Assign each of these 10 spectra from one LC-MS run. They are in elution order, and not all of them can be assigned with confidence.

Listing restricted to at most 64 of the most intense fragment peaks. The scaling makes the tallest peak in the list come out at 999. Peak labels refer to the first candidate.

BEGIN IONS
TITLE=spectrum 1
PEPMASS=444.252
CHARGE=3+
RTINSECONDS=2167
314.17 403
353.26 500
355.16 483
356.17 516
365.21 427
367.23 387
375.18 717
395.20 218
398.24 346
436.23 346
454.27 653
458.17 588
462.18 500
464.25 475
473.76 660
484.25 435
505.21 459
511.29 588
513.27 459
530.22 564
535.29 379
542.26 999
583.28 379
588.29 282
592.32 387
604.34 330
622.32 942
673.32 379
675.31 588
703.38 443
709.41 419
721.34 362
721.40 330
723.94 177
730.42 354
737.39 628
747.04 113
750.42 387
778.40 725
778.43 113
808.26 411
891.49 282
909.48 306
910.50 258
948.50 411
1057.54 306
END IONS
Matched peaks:
m/z 535.29: y4
m/z 622.32: y5 +S
m/z 721.40: y6 +V
m/z 778.40: y7 +G
m/z 473.76: y9++ +PA
m/z 703.38: y6-H2O
m/z 367.23: b4-H2O
m/z 778.43: b9-H2O
Peptide: VALTPAGVSEMKK
Probability: 90%

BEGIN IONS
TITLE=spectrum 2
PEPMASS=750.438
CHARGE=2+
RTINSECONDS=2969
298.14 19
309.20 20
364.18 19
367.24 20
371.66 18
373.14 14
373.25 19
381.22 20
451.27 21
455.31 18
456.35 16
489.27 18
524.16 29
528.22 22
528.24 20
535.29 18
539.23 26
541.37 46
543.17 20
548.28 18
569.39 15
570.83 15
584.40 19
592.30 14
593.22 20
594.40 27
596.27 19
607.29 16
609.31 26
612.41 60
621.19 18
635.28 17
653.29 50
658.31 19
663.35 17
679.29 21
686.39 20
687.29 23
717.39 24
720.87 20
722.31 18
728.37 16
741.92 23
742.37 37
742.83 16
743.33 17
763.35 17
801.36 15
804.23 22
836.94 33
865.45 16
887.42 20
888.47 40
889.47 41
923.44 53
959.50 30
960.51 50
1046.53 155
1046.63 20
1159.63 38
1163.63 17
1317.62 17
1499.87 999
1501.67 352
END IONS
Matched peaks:
m/z 888.47: y8
m/z 959.50: y9 +A
m/z 1046.53: y10 +S
m/z 1159.63: y11 +L
m/z 686.39: y13++ +VI
m/z 541.37: b5
m/z 612.41: b6 +A
m/z 594.40: b6-H2O
m/z 741.92: precursor-NH3++
m/z 1499.87: precursor
m/z 889.47: y8 isotope
Peptide: KVILSAPSEVDTIK
Probability: 90%

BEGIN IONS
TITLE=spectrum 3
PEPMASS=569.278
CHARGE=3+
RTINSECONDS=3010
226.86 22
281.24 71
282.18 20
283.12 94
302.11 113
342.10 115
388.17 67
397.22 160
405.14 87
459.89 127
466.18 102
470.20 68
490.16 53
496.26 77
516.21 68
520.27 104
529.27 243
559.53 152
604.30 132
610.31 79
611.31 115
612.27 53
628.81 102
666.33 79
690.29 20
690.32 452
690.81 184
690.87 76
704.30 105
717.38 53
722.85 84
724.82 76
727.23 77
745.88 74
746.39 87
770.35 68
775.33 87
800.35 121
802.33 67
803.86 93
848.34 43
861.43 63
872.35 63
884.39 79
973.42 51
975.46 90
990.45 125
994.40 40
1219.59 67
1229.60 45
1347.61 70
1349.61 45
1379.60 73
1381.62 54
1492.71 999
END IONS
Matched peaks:
m/z 1219.59: y11
m/z 610.31: y11++
m/z 690.32: y12++ +C(+57.02)
m/z 1492.71: y13 +I
m/z 690.29: b6-NH3
Peptide: VNIC(+57.02)YGGHSIDTEIK
Probability: 60%

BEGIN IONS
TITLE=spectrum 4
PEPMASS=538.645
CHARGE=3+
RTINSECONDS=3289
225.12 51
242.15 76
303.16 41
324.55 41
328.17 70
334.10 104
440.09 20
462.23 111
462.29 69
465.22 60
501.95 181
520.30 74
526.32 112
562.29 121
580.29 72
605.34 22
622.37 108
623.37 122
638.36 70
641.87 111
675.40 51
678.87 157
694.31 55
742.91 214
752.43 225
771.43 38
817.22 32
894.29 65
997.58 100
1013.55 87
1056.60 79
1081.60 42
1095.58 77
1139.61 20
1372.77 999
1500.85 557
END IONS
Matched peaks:
m/z 462.29: y4
m/z 675.40: y6 +NV
m/z 622.37: y11++
m/z 1372.77: y12 +E
m/z 1500.85: y13 +Q
m/z 242.15: b2 +IQ
m/z 1056.60: y9-NH3
m/z 225.12: b2-NH3
Peptide: IQEGIRLENVTLTK
Probability: 90%

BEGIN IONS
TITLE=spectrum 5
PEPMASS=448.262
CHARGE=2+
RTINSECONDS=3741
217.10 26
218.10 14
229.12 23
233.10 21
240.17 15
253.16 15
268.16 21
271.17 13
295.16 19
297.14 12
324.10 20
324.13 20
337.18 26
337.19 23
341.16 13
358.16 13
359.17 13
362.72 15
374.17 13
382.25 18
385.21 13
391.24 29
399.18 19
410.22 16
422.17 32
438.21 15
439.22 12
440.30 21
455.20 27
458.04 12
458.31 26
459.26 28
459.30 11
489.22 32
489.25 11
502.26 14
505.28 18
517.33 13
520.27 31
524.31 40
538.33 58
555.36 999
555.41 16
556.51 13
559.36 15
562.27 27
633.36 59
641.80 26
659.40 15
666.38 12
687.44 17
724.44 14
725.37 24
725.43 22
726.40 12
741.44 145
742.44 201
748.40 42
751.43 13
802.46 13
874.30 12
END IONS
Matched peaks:
m/z 458.31: y4
m/z 555.36: y5 +P
m/z 741.44: y6 +W
m/z 341.16: b3 +GPW
m/z 438.21: b4 +P
m/z 271.17: y2-NH3
m/z 440.30: y4-H2O
m/z 538.33: y5-NH3
m/z 410.22: a4
m/z 268.16: int(PGI)
Peptide: GPWPGILR
Probability: 90%

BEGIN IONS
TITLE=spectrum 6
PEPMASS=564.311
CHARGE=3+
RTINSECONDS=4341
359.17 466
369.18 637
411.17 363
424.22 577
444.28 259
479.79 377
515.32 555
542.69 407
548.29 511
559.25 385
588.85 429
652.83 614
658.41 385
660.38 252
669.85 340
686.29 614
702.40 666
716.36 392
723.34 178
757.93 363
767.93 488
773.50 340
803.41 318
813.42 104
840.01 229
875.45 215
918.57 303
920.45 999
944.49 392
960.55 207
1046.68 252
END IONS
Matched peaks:
m/z 444.28: y4
m/z 658.41: y6 +TL
m/z 918.57: y8 +FI
m/z 1046.68: y9 +K
m/z 702.40: y12++ +EVE
m/z 920.45: b8
m/z 515.32: y9-NH3++
m/z 757.93: y13-H2O++
Peptide: SAEEVEKFITLPISK
Probability: 90%

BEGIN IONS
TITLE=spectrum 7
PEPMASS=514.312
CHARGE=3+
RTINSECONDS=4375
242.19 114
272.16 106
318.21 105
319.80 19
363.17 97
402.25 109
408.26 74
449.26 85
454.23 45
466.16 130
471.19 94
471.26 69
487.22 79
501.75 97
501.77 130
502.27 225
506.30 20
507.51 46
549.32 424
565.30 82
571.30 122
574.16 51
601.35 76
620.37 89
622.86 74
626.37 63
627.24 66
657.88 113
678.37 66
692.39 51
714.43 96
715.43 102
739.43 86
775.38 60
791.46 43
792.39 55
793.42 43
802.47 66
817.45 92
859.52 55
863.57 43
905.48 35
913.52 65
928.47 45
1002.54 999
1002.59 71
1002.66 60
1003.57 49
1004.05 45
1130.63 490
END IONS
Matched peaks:
m/z 402.25: y3 +INR
m/z 549.32: y4 +F
m/z 678.37: y5 +E
m/z 792.39: y6 +N
m/z 905.48: y7 +L
m/z 1002.54: y8 +P
m/z 501.77: y8++
m/z 1130.63: y9 +K
m/z 657.88: y11++ +AL
m/z 714.43: y12++ +I
m/z 863.57: b8
m/z 775.38: y6-NH3
m/z 242.19: int(LK)
m/z 454.23: int(PLNE)
Peptide: LIALKPLNEFINR
Probability: 99%

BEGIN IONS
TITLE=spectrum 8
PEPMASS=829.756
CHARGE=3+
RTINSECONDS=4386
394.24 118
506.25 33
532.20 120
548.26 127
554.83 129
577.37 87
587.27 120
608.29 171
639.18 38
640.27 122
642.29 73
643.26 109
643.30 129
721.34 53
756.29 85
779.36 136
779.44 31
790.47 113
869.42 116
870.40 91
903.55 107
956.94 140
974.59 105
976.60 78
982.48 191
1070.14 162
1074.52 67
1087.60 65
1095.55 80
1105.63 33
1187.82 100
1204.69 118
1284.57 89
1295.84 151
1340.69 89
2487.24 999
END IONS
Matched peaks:
m/z 790.47: y7
m/z 903.55: y8 +L
m/z 974.59: y9 +A
m/z 1105.63: y10 +M
m/z 1204.69: y11 +V
m/z 756.29: b6
m/z 982.48: b8 +LI
m/z 642.29: b11++ +EGD
m/z 1087.60: y10-H2O
m/z 2487.24: precursor
Peptide: NNFEHNLIEGDVMALDVTSLKK
Probability: 90%

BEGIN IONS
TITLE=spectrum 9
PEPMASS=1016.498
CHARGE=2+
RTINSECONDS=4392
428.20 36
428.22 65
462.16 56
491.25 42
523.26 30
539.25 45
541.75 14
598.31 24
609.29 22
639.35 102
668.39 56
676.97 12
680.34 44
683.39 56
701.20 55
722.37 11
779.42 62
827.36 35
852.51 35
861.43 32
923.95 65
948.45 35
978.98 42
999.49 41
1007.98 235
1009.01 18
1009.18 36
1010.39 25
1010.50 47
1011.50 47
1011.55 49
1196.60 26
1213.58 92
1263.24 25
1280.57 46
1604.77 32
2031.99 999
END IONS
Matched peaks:
m/z 639.35: y5
m/z 1011.55: y8 +C(+57.02)VI
m/z 1213.58: y10 +SD
m/z 1604.77: y13 +EYV
m/z 923.95: y15++ +LE
m/z 428.22: b4
m/z 1280.57: b11
m/z 523.26: y4-NH3
m/z 598.31: y10-H2O++
m/z 539.25: b5-H2O
m/z 1007.98: precursor-NH3++
m/z 462.16: int(VSDC(+57.02))
Peptide: QGLEEYVSDC(+57.02)VIVLDHR
Probability: 90%

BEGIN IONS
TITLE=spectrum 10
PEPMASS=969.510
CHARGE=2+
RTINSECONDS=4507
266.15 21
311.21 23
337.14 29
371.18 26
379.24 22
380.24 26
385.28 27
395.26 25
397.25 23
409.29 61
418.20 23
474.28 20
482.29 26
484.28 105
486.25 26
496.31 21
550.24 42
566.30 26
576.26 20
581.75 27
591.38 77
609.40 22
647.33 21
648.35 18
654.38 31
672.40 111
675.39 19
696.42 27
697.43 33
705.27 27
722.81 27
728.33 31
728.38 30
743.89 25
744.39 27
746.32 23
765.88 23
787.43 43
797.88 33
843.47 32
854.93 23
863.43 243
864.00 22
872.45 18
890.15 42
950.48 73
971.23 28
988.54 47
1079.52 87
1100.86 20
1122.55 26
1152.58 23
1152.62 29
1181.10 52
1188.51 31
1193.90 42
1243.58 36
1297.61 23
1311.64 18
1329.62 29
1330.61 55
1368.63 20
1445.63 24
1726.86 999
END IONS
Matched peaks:
m/z 474.28: y4
m/z 672.40: y6 +PT
m/z 787.43: y7 +D
m/z 950.48: y8 +Y
m/z 1079.52: y9 +E
m/z 1329.62: y11 +SY
m/z 863.43: y15++
m/z 409.29: b4
m/z 496.31: b5 +S
m/z 609.40: b6 +I
m/z 696.42: b7 +S
m/z 988.54: b9 +YE
m/z 654.38: y6-H2O
m/z 1311.64: y11-H2O
m/z 854.93: y15-NH3++
m/z 591.38: b6-H2O
m/z 397.25: int(PVSI)
m/z 484.28: int(PVSIS)
Peptide: IVPVSISYEYDPTDVLK
Probability: 99%

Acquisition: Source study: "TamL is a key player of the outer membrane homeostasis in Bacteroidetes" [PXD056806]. Organism(s): Flavobacterium johnsoniae. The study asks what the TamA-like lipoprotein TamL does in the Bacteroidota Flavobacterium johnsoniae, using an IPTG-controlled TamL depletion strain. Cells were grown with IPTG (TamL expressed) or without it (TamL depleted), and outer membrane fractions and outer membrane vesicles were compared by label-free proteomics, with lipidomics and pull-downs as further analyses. Recorded for this sample: medium: CYE medium. Digestion enzyme: trypsin. The measurements were made on timsTOF Pro.